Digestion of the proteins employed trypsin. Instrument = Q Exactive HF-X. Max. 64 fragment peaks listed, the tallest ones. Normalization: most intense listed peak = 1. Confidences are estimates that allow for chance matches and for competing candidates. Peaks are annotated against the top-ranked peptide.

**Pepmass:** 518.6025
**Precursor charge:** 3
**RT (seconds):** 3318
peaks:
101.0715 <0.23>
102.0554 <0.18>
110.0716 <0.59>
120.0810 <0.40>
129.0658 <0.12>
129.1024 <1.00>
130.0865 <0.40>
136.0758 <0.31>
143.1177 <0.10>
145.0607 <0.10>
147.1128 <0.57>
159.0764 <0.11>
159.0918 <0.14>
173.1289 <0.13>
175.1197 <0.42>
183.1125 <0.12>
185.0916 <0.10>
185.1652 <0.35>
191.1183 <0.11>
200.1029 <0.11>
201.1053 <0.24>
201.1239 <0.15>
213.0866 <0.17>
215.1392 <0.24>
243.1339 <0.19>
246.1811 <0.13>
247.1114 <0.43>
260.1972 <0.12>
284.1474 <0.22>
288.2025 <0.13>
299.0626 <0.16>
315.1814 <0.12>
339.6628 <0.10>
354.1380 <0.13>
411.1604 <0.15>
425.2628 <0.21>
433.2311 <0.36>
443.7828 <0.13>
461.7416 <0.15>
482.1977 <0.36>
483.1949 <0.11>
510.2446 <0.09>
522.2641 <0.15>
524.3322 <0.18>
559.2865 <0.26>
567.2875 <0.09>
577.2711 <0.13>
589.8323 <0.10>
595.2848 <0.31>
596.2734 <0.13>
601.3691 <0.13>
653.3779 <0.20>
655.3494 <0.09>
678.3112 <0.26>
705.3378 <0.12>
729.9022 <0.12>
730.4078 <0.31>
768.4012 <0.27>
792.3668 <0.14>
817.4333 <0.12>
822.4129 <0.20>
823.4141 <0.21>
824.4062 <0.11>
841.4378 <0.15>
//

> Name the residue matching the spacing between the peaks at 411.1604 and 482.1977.
The gap is 71.0373, which matches alanine (A), residue mass 71.0371.

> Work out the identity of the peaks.
imm. Q 101.0715; imm. E 102.0554; imm. H 110.0716; y1-H2O 129.1024; y1-NH3 130.0865; y1 147.1128; b2 159.0764; y2 246.1811; b7-H2O^2 339.6628; b4 411.1604; b5 482.1977; a6 567.2875; b6-H2O 577.2711; b6 595.2848; y5 601.3691; b7-H2O 678.3112; y6 730.4078; y7-NH3 841.4378

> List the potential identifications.
TGHDALTQEQNLVK [99%]

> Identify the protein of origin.
Uncharacterized protein (DPMN_088340, A0A9D4QX75, Dreissena polymorpha), residues 890 to 903.

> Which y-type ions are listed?
y1, y2, y5 and y6.

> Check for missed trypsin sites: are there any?
There are none.

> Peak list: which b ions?
b2, b4, b5 and b6.